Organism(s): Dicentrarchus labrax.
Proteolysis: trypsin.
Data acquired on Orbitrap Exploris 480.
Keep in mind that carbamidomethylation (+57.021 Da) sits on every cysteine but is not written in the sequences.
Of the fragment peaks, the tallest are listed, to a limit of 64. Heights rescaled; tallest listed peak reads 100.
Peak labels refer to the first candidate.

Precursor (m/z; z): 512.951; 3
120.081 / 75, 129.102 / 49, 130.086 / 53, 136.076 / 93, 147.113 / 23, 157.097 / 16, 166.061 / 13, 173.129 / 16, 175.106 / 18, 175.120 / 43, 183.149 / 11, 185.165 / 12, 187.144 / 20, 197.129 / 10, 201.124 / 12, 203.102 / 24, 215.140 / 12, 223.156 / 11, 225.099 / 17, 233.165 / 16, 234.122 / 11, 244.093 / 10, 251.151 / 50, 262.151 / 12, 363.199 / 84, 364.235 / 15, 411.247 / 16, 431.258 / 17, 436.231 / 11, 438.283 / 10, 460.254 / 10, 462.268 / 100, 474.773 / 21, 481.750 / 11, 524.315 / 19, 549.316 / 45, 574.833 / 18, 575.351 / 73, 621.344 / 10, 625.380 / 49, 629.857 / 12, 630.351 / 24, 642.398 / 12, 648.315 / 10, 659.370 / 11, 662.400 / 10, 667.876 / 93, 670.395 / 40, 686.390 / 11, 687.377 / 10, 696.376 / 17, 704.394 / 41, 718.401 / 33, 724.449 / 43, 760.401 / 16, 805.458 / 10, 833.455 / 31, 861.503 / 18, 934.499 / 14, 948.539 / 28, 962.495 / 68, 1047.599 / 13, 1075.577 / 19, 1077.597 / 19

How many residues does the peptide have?
Its length is 13 residues.

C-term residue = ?
R (arginine).

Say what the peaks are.
m/z 175.120: y1 +R
m/z 262.151: y2 +S
m/z 363.199: y3 +T
m/z 462.268: y4 +V
m/z 575.351: y5 +L
m/z 704.394: y6 +E
m/z 1077.597: y9 +PLY
m/z 667.876: y11 2+ +TR
m/z 718.401: y12 2+ +T
m/z 203.102: b2 +TT
m/z 460.254: b4 +TR
m/z 670.395: b6 +PL
m/z 833.455: b7 +Y
m/z 962.495: b8 +E
m/z 481.750: b8 2+
m/z 1075.577: b9 +L
m/z 686.390: y6-H2O
m/z 687.377: y6-NH3
m/z 659.370: y11-NH3 2+
m/z 175.106: a2
m/z 642.398: a6
m/z 805.458: a7
m/z 934.499: a8
m/z 173.129: int. VT-CO
m/z 201.124: int. VT
m/z 136.076: immonium Y

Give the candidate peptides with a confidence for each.
TTTRPLYELVTSR (99%)

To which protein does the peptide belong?
Complement component C8 beta chain (A0A8P4GIN7), residues 842 to 854 (other genes whose proteins hold it: 3).

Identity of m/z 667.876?
Assignment for m/z 667.876: y11 2+, i.e. the last 11 residues (TRPLYELVTSR), charge 2+.